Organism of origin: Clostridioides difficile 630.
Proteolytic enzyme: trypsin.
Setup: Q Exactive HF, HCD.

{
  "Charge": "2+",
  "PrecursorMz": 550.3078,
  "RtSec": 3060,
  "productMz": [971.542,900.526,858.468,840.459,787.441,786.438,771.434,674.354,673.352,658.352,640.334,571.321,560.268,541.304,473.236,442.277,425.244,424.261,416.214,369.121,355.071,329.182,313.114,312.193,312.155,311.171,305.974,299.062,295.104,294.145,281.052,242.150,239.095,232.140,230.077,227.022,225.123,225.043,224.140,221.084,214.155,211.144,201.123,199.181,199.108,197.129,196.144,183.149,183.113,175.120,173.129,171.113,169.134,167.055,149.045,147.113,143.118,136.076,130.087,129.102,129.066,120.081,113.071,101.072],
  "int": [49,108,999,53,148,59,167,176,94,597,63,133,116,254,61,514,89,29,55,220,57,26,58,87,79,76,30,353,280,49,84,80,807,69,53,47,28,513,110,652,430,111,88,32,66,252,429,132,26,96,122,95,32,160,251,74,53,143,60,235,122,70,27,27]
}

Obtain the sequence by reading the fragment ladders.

The precursor, m/z 550.3078 with charge state 2+, has neutral mass 1098.601 Da.

y-ion ladder, read starting at the C-terminus, from H2O plus a proton (19.018):
y1 175.120: +156.102 = R
y2 232.140: +57.020 = G
y4 442.277: +210.137 = a gap, perhaps L/I + P
y5 571.321: +129.044 = E
y7 771.434: +200.113 = a gap, perhaps L/I + S, or T + V
y8 858.468: +87.034 = S
y9 971.542: +113.074 = L/I
Mass difference, last y ion to MH+: 128.07 = Q

The b ladder begins at 1.007 (a proton) and is read from the N-terminus:
b2 242.150: +241.143 = a gap, perhaps L/I + Q
b3 329.182: +87.032 = S

Result: QLS{200.113}E{210.137}GR, incomplete where a mass is shown. Read L as L or I.

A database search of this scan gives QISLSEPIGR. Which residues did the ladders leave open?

200.113 Da is LS, whose residues add up to 200.116.
210.137 Da is PI, whose residues add up to 210.137.
Total: 1098.603 Da calculated, 1098.601 Da from the precursor.

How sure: 99%
Labelled peaks: a1 101.072, y1 175.120, a2 214.155, b2-H2O 224.140, b2-NH3 225.123, y2 232.140, b2 242.150, b3-H2O 311.171, b3-NH3 312.155, b3 329.182, b4-H2O 424.261, b4-NH3 425.244, y4 442.277, prec-H2O++ 541.304, y5 571.321, b6-H2O 640.334, y7 771.434, y8-H2O 840.459, y8 858.468, y9 971.542
Another precursor seems to contribute: TPLIISGPGDK, charge 2, m/z 549.31; its peaks: y1 147.113, b2 199.108, b3 312.193, y4 416.214, y5 473.236, y6 560.268, y7 673.352, y8 786.438